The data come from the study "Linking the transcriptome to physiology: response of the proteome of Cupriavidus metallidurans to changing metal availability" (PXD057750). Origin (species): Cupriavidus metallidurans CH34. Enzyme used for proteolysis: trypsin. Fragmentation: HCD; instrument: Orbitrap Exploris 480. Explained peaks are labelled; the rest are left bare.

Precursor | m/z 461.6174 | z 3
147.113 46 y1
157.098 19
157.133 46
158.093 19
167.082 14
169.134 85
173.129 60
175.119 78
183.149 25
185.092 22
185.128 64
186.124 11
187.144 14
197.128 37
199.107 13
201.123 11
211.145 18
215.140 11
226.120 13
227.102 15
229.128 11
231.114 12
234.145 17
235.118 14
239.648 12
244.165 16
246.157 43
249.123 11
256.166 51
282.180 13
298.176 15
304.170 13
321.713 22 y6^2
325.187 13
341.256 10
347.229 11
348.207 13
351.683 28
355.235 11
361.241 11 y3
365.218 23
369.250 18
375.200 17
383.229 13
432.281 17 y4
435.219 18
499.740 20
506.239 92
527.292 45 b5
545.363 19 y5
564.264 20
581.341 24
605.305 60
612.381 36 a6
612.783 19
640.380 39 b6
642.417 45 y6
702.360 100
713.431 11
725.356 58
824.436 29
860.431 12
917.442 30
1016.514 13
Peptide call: ARELGLTPLATIK
How sure: strong
Molecular formula: C62H111N17O18 | Calculated mass: 1381.8293 Da | Precursor error: +0.8 ppm | Intensity explained: 16% | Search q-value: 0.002 | Protein match: Acetyl-CoA acetyltransferase (Acetoacetyl-CoA thiolase) (phaA, Q1LNN6) | Location: 265-277 | Precursor neutral mass: 1381.830 Da | Order not fixed by the main ion series: A1-G5, T11-I12
Further peaks fit a co-eluting peptide: IAAIVGSAPVMEAR/3 at m/z 462.26, with 175.119 (y1); 185.128 (b2); 246.157 (y2); 256.166 (b3); 369.250 (b4); 375.200 (y3); 506.239 (y4); 605.305 (y5); 702.360 (y6); 860.431 (y8); 1016.514 (y10)